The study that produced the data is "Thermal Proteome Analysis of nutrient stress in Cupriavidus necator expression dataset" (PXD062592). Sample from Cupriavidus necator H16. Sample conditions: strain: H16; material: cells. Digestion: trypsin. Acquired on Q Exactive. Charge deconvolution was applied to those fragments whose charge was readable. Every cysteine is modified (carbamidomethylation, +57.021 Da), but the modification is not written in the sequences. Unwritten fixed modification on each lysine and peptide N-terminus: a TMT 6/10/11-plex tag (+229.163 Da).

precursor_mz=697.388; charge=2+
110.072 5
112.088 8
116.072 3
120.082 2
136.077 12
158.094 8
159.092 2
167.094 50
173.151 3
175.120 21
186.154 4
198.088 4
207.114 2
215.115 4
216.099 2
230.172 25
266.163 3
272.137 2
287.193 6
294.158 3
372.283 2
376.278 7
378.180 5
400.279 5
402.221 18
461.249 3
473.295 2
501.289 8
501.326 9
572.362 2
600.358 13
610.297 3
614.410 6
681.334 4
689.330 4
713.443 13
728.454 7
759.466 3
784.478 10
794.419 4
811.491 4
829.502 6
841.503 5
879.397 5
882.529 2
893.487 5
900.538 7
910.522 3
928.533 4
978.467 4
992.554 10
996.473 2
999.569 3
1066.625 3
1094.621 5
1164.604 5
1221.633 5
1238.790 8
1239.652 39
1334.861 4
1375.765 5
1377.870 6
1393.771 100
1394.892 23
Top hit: GDVVLAGSAYGR
Estimated confidence: high, 99%
Close rivals: n/a
Modifications: only the fixed ones
Chemical formula: C58[13C]4H101N16[15N]O19
Calculated mass: 1392.7564 Da
Explained intensity: 55%
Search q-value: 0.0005
Species: Cupriavidus necator
Measured neutral mass: 1392.761 Da
Order taken from the database: Y10-G11
Ions assigned:
Imm-R-NH3	112.088
Imm-Y	136.077
y1-NH3	158.094
y1	175.120
int. AGS-H2O	198.088
y2-NH3	215.115
int. AGS	216.099
cleaved tag	230.172
b1	287.193
y3-NH3	378.180
b2	402.221
a3	473.295
b3	501.289
a4	572.362
b4	600.358
y6	610.297
y7	681.334
b5	713.443
b6	784.478
y8	794.419
b7	841.503
y9	893.487
a8	900.538
b8-H2O	910.522
b8	928.533
y10	992.554
b9	999.569
precursor	1393.771